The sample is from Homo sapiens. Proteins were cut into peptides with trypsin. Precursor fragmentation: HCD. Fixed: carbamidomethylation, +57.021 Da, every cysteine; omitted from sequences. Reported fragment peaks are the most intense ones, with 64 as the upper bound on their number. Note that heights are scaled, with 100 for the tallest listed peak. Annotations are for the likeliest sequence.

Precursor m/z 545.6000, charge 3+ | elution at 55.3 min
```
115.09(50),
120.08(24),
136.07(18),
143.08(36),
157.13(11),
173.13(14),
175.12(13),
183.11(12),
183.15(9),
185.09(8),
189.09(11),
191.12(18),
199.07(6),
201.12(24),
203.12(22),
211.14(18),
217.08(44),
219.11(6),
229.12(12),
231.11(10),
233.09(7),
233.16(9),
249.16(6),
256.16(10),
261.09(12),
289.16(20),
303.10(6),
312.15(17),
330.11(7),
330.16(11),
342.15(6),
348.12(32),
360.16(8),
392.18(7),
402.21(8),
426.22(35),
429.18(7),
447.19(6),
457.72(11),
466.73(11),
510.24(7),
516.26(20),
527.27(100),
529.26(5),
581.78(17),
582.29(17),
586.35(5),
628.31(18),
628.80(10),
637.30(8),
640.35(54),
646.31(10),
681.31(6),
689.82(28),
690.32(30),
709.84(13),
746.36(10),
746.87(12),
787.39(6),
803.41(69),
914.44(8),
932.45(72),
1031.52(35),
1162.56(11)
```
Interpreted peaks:
ion	m/z
y4	527.27
y7	932.45
y6	803.41
y5	640.35
a2	115.09
internal-SE	217.08
b2	143.08
y3	426.22
y8	1031.52
internal-SEM	348.12
y11^2+i	690.32
y11^2	689.82
internal-LS	201.12
internal-MV-CO	203.12
y2	289.16
y8^2	516.26
imm(Y)	136.07
y9^2+i	582.29
y9^2	581.78
internal-LSE-H2O	312.15
internal-LS-CO	173.13
y1	175.12
internal-EM	261.09
internal-VE	229.12
internal-LS-H2O	183.11
y7-H2O^2	457.72
internal-SE-CO	189.09
internal-LSE	330.16
y7^2	466.73
y9	1162.56
internal-MV	231.11
y12^2	746.36
b3	256.16
y10^2	646.31
y10-H2O^2	637.30
y7-H2O	914.44
internal-EMV	360.16
y6^2	402.21
internal-SEM-H2O	330.11
internal-EM-CO	233.09
y4-NH3	510.24
internal-VEY	392.18
internal-SEMV	447.19
internal-SE-H2O	199.07
y11-NH3^2	681.31
internal-EMV-H2O	342.15
Possible peptides:
#1 AALSEMVEYITHNR isolated at M+1 (confidence 80%)